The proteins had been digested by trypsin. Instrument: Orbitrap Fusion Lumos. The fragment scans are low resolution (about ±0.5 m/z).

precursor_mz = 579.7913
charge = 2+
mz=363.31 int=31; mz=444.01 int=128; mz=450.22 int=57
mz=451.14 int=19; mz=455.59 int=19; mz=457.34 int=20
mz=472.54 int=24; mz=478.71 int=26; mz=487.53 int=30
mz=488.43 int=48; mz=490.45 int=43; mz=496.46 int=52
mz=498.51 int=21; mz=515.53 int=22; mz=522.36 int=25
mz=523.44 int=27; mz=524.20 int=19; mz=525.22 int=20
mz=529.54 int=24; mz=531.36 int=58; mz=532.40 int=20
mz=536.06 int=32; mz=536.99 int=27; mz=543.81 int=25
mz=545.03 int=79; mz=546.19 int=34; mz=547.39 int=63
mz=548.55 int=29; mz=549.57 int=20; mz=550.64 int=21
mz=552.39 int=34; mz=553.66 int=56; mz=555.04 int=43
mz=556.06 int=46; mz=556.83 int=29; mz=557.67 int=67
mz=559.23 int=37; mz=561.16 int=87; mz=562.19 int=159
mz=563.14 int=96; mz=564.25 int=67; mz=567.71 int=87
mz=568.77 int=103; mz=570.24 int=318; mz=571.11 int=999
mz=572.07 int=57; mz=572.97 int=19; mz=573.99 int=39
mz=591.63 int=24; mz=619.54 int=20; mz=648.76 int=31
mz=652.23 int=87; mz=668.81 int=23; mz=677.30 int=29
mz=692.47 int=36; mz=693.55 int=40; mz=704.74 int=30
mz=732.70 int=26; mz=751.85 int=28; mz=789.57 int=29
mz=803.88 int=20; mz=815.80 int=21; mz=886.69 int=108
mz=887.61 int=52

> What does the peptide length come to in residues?
Length: 11 residues.

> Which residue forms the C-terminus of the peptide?
Arginine (R).

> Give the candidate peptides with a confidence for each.
* QGSPPELSSTR | 99%

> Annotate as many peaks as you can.
precursor-H2O++: 571.11
y_8++: 444.01
y_8+: 886.69
y_8+ isotope: 887.61
y_3+: 363.31

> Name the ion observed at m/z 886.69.
The ion at m/z 886.69 is y_8+, corresponding to the last 8 residues (PPELSSTR), charge 1+.

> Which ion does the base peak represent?
That's precursor-H2O++ at m/z 571.11, in other words the whole peptide after loss of water.

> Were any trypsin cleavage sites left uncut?
No, none.

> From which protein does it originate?
Tetraspanin family protein (SELMODRAFT_228108, D8RMG9), residues 211 to 221; it is shared, with other genes numbering 1.